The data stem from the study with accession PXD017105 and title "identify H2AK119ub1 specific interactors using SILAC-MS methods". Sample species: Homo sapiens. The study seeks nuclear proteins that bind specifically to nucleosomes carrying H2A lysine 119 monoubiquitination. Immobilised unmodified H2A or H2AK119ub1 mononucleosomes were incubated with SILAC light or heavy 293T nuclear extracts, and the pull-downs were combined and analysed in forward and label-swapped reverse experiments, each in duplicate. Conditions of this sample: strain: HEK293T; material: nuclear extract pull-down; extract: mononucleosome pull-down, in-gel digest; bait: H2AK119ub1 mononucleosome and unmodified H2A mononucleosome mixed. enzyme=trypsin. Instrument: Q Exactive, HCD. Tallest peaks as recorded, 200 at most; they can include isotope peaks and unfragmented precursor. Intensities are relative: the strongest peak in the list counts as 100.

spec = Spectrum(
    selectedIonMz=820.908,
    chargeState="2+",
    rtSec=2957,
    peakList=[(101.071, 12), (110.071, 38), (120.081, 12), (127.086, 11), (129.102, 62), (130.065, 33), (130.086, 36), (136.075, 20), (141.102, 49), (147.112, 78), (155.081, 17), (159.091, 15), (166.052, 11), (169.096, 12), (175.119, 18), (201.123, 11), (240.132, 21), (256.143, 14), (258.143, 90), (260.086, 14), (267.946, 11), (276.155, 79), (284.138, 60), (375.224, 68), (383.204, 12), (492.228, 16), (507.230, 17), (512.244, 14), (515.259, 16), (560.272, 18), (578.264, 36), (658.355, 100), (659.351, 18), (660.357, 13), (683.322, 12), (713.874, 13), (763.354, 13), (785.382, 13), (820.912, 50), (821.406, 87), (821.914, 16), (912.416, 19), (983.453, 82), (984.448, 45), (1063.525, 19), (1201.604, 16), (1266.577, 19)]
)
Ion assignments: {"147.112": "y1 +K", "276.155": "y2 +E", "375.224": "y3 +V", "658.355": "y5 +PW", "1063.525": "y8 +YEL", "785.382": "y14^2+", "169.096": "b2 +AP", "578.264": "b7", "983.453": "b10 +YEL", "492.228": "b10^2+", "1266.577": "b12 +PW", "683.322": "b13^2+ +V", "129.102": "y1-H2O", "130.086": "y1-NH3", "258.143": "y2-H2O", "141.102": "a2", "127.086": "int(PG-CO)", "155.081": "int(PG)", "256.143": "int(PW-CO)", "284.138": "int(PW)", "383.204": "int(PWV)", "507.230": "int(PGSAGH)", "512.244": "int(PWVE)", "110.071": "H immonium", "136.075": "Y immonium", "159.091": "W immonium", "984.448": "b10 13C"}
Candidates:
1. APGSAGHYELPWVEK (99%)
Formula: C76H109N19O22
Theoretical neutral mass: 1639.7995 Da
Source protein: Replication factor C subunit 2 (RFC2, P35250)
Measured neutral mass: 1639.801 Da
Residues the ladder does not order: G3-H7, Y8-L10, P11-W12